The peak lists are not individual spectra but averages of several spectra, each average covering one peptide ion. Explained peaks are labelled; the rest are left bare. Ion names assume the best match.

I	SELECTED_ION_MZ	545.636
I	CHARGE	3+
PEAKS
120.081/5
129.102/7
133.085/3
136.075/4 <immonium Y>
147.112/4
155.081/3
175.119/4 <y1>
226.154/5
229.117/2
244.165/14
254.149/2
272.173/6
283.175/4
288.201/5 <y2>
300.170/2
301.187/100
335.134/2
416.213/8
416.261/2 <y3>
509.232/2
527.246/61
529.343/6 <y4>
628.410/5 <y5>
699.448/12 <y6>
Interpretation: LSVYDNLMAVLQIR (0.90)
Elemental formula: C73H123N19O21S | Intensity explained: 14% | Backbone bonds with an ion: 6 of 13 | Organism: Escherichia coli | Stretches of unproven order: L1-M8

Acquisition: The sample under study is from Escherichia coli. Method used for fragmentation: HCD.